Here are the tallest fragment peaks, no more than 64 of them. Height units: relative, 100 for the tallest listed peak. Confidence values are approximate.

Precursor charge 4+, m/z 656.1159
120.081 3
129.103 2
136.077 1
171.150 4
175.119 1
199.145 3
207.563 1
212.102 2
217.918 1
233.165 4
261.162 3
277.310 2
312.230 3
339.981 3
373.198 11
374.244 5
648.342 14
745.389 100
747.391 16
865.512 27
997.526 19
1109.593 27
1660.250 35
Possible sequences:
1. VVLFLNELEHILLNTQPPEFQK (60%)
Neutral mass: 2620.434 Da
Annotation: 120.081 (F immonium), 129.103 (y1-H2O), 171.150 (a2), 199.145 (b2), 233.165 (LF-CO internal), 261.162 (LF internal), 312.230 (b3), 373.198 (y6(2+)), 374.244 (LFL internal), 648.342 (y5), 745.389 (y6)

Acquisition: Species in the dataset: Homo sapiens and Toxoplasma gondii RH. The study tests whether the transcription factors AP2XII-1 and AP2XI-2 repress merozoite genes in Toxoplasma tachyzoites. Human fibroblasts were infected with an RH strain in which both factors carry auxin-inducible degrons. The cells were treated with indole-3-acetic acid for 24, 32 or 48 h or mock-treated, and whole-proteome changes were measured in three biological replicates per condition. Sample conditions: strain: RH AP2XII-1 mAID / AP2XI-2 mAID; material: infected human foreskin fibroblast cells; genotype: AP2XII-1 and AP2XI-2 conditional double knockdown (auxin-inducible degron); treatment: indole-3-acetic acid (AP2 depletion); time: 48 h; medium: DMEM with 10% fetal bovine serum. Enzyme: trypsin. Mass spectrometer used: Q Exactive HF.